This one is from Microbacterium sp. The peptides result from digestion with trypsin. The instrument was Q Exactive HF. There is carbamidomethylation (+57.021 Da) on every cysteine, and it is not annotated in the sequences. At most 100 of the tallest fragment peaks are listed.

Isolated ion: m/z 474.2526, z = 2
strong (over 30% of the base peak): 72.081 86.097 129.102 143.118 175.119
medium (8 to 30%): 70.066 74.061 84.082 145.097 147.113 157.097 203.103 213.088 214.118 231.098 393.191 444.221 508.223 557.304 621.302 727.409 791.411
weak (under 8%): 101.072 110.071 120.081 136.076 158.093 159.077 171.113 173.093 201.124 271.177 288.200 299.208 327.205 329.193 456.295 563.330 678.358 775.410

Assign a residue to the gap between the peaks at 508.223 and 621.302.
The separation is 113.079, consistent with leucine or isoleucine (L/I) at residue mass 113.084.

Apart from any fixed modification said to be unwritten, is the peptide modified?
Yes, it is modified: oxidation on M7.

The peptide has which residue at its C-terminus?
The residue is arginine (R).

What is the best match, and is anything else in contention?
GVGLLDM[Oxidation]AR
Confidence: 0.99
Lower-ranked matches: none

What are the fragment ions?
V immonium (72.081); L/I immonium (86.097); a2 (129.102); internal GL-CO (143.118); b2 (157.097); y1-NH3 (158.093); internal GL (171.113); y1 (175.119); b3 (214.118); a4 (299.208); b4 (327.205); y3-CH4SO (329.193); y3 (393.191); y4-CH4SO (444.221); y4 (508.223); y5-CH4SO (557.304); y5 (621.302); y7-CH4SO (727.409); y7 (791.411)

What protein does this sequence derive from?
Gfo/Idh/MocA family oxidoreductase (PWF71_12080, A0AAJ5V989, Microbacterium maritypicum), residues 313 to 321 (other genes whose proteins hold it: 2).

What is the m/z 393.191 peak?
Peak at m/z 393.191, assigned y3: the last 3 residues (MAR), charge 1+.